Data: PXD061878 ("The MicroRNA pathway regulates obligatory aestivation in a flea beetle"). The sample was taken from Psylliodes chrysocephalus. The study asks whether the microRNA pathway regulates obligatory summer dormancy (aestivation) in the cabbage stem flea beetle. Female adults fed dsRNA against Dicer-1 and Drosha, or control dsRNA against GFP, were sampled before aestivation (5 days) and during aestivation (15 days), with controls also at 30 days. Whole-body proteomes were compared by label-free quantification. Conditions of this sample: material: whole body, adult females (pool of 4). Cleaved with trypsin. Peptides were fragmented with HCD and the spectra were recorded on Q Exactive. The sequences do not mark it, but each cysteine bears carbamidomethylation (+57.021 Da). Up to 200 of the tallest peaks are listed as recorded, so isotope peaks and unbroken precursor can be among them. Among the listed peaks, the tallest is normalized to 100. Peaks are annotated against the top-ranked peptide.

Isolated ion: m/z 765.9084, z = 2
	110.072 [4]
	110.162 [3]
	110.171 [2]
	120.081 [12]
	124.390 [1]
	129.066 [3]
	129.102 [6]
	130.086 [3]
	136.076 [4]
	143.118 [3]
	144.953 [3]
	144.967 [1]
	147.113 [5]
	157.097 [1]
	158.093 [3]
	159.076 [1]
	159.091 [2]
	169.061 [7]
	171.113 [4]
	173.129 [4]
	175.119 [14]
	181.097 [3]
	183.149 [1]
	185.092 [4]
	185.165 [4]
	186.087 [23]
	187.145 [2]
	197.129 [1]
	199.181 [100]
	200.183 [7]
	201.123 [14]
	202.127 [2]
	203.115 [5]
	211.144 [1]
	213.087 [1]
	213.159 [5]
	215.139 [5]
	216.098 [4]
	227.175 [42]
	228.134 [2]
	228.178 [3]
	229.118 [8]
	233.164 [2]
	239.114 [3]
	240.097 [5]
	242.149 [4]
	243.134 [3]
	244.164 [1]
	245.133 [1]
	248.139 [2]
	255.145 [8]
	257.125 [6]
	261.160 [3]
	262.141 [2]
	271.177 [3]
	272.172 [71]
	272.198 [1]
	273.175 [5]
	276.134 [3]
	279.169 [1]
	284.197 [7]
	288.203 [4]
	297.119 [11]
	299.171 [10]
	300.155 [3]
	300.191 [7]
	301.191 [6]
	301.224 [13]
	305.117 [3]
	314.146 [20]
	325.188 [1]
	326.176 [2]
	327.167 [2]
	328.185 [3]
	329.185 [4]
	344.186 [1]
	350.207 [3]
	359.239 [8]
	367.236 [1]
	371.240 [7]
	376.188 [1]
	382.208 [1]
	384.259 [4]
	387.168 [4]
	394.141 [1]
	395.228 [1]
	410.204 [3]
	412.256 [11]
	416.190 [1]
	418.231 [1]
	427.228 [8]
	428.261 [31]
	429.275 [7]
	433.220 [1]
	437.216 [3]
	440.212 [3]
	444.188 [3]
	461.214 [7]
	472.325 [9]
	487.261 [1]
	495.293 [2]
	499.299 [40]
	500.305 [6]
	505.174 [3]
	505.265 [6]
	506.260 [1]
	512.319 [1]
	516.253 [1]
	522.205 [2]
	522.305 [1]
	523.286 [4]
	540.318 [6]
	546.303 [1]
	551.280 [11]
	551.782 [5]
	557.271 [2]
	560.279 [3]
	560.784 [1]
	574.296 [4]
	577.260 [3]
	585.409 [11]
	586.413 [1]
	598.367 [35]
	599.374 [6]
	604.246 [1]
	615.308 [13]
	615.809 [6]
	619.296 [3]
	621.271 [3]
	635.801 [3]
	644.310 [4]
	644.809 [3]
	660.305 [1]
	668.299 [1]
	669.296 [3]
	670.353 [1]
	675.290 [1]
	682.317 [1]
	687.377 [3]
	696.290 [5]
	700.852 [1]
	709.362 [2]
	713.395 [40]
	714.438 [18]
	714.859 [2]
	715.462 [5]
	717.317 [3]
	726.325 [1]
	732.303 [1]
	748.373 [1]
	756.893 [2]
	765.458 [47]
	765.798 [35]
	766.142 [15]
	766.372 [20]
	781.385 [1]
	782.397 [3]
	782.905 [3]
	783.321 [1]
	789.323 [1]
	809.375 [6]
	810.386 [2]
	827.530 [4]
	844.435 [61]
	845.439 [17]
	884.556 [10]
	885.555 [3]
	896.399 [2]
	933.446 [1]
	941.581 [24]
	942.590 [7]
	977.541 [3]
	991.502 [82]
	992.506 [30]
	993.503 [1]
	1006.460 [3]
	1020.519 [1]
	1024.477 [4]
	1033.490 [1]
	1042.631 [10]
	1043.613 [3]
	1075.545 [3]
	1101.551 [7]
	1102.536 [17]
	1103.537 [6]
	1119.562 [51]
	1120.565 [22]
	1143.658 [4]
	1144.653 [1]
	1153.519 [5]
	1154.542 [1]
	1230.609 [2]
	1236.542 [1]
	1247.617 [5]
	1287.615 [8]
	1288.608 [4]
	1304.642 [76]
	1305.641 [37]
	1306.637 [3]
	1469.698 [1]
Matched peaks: 175.119 -> y1 +R | 272.172 -> y2 +P | 371.240 -> y3 +V | 428.261 -> y4 +G | 499.299 -> y5 +A | 598.367 -> y6 +V | 713.395 -> y7 +D | 844.435 -> y8 +M | 991.502 -> y9 +F | 1119.562 -> y10 +Q | 560.279 -> y10++ | 1247.617 -> y11 +Q | 1304.642 -> y12 +G | 709.362 -> y13++ +I | 227.175 -> b2 +LI | 284.197 -> b3 +G | 412.256 -> b4 +Q | 540.318 -> b5 +Q | 687.377 -> b6 +F | 933.446 -> b8 +MD | 158.093 -> y1-NH3 | 255.145 -> y2-NH3 | 1101.551 -> y10-H2O | 1102.536 -> y10-NH3 | 551.280 -> y10-H2O++ | 615.308 -> y11-H2O++ | 1287.615 -> y12-NH3 | 644.310 -> y12-NH3++ | 700.852 -> y13-NH3++ | 395.228 -> b4-NH3 | 522.305 -> b5-H2O | 523.286 -> b5-NH3 | 670.353 -> b6-NH3 | 199.181 -> a2 | 384.259 -> a4 | 512.319 -> a5 | 129.066 -> internal AG | 129.102 -> internal GV-CO | 143.118 -> internal IG-CO | 157.097 -> internal GV | 171.113 -> internal IG | 186.087 -> internal GQ | 197.129 -> internal VP | 228.134 -> internal VAG | 248.139 -> internal QF-CO | 257.125 -> internal QQ | 276.134 -> internal QF | 299.171 -> internal IGQ | 314.146 -> internal GQQ | 325.188 -> internal AGVP | 394.141 -> internal FMD | 427.228 -> internal IGQQ | 461.214 -> internal GQQF | 522.205 -> internal QFMD | 120.081 -> immonium F | 200.183 -> a2 iso1 | 228.178 -> b2 iso1 | 273.175 -> y2 iso1 | 500.305 -> y5 iso1 | 551.782 -> y10-H2O++ iso1 | 560.784 -> y10++ iso1 | 599.374 -> y6 iso1 | 615.809 -> y11-H2O++ iso1 | 644.809 -> y12-NH3++ iso1 | 845.439 -> y8 iso1 | 992.506 -> y9 iso1 | 993.503 -> y9 iso2 | 1103.537 -> y10-NH3 iso1 | 1120.565 -> y10 iso1 | 1288.608 -> y12-NH3 iso1 | 1305.641 -> y12 iso1 | 1306.637 -> y12 iso2
Sequences that fit:
* LIGQQFMDVAGVPR, probability 99%
Modifications: none; Chemical formula: C68H111N19O19S; Calculated monoisotopic mass: 1529.8024 Da; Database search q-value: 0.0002; Source protein: LIM zinc-binding domain-containing protein (PSYICH_LOCUS11927, A0A9P0CZL9); Residues the ladder does not order: none